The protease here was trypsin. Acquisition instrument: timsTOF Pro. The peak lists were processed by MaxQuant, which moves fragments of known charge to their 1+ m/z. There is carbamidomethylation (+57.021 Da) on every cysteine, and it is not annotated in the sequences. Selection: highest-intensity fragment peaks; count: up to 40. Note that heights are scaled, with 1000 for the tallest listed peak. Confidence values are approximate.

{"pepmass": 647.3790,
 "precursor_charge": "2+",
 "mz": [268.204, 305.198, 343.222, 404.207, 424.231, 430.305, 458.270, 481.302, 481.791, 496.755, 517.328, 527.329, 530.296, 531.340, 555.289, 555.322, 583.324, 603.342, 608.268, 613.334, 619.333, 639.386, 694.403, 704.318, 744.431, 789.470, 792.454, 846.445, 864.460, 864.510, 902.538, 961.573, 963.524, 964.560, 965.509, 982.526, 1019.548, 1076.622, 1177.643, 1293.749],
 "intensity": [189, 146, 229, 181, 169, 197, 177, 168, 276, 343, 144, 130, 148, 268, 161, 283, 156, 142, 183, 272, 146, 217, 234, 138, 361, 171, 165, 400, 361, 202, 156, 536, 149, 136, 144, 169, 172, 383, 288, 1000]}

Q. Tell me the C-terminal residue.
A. Lysine, K.

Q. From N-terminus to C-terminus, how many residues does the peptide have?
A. It contains 12 residues.

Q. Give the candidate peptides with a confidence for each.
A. KGFPGIYTVLAK (confidence 0.99)

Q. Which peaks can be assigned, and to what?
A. a3 (305.198), y4 (430.305), b10-NH3^2 (530.296), y5 (531.340), y11^2 (583.324), y6 (694.403), y7-H2O (789.470), b8-H2O (846.445), b8 (864.460), y8 (864.510), y9 (961.573), b9 (963.524), b10 (1076.622), parent (1293.749)

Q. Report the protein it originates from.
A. Serine protease 55 (Prss55, Q14BX2), residues 245 to 256.

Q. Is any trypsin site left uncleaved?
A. Yes, 1; the enzyme did not cut after K1.

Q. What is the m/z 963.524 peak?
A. m/z 963.524 is identified as b9, representing the first 9 residues (KGFPGIYTV), charge 1+.

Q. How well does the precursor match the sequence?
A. The theoretical value, m/z 647.3819, yields a relative error of -4.5 ppm.